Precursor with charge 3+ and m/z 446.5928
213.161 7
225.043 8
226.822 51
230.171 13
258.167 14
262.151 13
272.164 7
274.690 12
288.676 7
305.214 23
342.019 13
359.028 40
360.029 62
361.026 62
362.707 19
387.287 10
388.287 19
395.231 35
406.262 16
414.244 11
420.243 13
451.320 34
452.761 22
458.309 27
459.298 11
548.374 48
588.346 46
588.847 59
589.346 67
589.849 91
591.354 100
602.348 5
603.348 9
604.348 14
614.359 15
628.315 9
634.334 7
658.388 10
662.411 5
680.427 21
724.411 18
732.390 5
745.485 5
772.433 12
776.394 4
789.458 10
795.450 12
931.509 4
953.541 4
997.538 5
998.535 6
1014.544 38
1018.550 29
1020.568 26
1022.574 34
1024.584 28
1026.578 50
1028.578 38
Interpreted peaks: 458.309 y(4) | 724.411 y(6) +HE | 362.707 y(6) 2+ | 795.450 y(7) +A | 406.262 b(1) +[TMTpro]-T | 272.164 b(2) 2+ +H | 614.359 b(3) +A | 305.214 tag ion
Possible identities: {"[TMTpro]-THAHELLGR": "85%", "none of these": "15%"}
Formula: C52[13C]7H97N17[15N]2O16 | Precursor mass error: +2.2 ppm | Source protein: Flagellar biosynthesis protein FlhA (flhA, Q6MI51) | Location: 497-505

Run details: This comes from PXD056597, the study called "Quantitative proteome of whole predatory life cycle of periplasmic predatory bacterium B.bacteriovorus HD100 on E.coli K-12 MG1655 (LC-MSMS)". Species sampled: Bdellovibrio bacteriovorus HD100. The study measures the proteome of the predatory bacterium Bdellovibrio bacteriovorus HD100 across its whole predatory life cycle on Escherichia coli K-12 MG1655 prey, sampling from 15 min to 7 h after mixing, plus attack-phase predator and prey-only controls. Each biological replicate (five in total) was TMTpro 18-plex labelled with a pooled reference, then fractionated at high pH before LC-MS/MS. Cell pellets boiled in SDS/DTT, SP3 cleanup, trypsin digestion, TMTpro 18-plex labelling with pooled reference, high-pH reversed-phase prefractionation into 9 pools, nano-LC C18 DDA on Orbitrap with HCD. Peptides were generated by digestion with trypsin. Recorded on Orbitrap Fusion Lumos.